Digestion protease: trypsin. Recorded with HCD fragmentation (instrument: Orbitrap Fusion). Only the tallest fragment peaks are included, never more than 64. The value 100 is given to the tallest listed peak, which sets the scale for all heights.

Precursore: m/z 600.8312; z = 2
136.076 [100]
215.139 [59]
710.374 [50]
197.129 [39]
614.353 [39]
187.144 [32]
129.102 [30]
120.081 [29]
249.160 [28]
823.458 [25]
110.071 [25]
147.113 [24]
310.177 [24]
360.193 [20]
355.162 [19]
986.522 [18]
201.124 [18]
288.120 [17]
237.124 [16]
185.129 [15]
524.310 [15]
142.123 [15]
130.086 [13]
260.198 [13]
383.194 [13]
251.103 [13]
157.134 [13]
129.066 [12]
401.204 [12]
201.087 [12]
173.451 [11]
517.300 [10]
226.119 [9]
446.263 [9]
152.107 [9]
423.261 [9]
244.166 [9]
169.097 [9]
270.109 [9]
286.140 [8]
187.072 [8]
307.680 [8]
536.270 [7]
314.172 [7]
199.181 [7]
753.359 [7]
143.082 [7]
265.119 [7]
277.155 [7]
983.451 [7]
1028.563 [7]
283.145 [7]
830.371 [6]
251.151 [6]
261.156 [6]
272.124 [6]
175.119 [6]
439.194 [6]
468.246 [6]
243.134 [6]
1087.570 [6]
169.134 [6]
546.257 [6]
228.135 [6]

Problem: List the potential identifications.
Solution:
1) LTYIGETLYK (0.99)

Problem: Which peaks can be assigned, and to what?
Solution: 136.076 (immonium Y) | 215.139 (b2) | 710.374 (y6) | 197.129 (b2-H2O) | 187.144 (a2) | 129.102 (y1-H2O) | 249.160 (int. YI-CO) | 823.458 (y7) | 147.113 (y1) | 310.177 (y2) | 360.193 (b3-H2O) | 986.522 (y8) | 288.120 (int. GET) | 237.124 (int. TY-CO) | 524.310 (y4) | 130.086 (y1-NH3) | 401.204 (int. IGET) | 423.261 (y3) | 270.109 (int. GET-H2O) | 187.072 (int. GE) | 265.119 (int. TY) | 277.155 (int. YI) | 1087.570 (y9)